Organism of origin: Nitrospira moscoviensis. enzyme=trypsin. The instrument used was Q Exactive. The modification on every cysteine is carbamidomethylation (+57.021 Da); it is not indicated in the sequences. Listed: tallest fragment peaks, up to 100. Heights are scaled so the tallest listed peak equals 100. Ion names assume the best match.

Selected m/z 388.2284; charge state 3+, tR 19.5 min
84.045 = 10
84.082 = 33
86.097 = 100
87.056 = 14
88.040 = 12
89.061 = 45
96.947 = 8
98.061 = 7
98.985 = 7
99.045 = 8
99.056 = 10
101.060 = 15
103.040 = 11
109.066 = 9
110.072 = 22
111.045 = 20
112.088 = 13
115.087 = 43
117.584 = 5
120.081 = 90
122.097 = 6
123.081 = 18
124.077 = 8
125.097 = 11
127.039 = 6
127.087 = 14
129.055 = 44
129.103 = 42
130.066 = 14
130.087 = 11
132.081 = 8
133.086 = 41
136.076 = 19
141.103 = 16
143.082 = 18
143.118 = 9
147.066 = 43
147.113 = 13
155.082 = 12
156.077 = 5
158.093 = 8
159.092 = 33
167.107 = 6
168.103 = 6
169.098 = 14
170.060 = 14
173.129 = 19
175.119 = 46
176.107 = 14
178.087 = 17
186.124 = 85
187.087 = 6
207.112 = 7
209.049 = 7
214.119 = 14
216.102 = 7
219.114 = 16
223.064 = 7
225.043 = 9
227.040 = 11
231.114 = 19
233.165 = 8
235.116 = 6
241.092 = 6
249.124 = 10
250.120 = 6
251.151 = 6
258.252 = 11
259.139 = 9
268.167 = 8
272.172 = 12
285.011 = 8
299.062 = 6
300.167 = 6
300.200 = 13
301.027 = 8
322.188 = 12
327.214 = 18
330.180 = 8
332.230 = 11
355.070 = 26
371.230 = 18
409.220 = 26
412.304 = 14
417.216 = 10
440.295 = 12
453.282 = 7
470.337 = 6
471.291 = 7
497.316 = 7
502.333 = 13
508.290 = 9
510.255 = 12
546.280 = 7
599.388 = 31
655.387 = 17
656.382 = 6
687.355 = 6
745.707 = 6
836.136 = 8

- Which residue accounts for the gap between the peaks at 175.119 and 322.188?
  For a gap of 147.069, the match is phenylalanine (F), with residue mass 147.068.

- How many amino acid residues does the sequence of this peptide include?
  It contains 10 residues.

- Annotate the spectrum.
  175.119  y1 +R
322.188  y2 +F
409.220  y3 +S
508.290  y4 +V
327.214  b3 +RLG
440.295  b4 +L
655.387  b6 +TN
158.093  y1-NH3
127.087  b2-NH3^2+
412.304  a4
86.097  Imm-L/I
87.056  Imm-N
112.088  Imm-R-NH3
120.081  Imm-F

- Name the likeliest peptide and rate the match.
  #1 RLGLTNVSFR: 0.99

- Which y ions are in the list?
  y1, y2, y3 and y4.

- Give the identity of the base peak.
  The annotation at m/z 86.097 is Imm-L/I, which stands for the immonium ion of leucine or isoleucine.